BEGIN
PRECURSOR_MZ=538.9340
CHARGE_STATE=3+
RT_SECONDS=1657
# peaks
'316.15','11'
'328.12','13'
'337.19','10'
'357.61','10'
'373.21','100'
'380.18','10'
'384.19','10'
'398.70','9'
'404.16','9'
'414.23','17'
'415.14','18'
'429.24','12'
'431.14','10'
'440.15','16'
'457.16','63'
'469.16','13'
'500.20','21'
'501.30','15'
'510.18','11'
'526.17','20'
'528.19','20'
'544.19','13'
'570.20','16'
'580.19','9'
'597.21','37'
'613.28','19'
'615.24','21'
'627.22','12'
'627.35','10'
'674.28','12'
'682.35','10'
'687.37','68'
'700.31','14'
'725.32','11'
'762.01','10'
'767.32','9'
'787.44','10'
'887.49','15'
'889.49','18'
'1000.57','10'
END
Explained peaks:
ion	m/z
y3	373.21
y4	501.30
y6	687.37
y8	887.49
y9	1000.57
b4	415.14
b5	544.19
b6	615.24
b5-H2O	526.17
b6-H2O	597.21
b12-NH3++	613.28
TVD internal	316.15
VDAK internal	414.23
DDEA internal	431.14
PDDE internal	457.16
PDDEA internal	528.19
Shortlist:
- SPDDEALTVDAKPEK (confidence 99%)
Mods: none
Molecular formula: C68H111N17O28
Theoretical neutral mass: 1613.7784 Da
Precursor mass error: +1.1 ppm
Matched intensity: 62%
Backbone bonds with an ion: 7 of 14
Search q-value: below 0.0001
Protein match: Antithrombin-III (SERPINC1, A0A673Z2M8)
Location: 44-58
Neutral mass: 1613.780 Da

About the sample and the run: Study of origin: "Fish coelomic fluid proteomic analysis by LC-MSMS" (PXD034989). The protein sample was treated with trypsin for digestion. The data come from timsTOF Pro.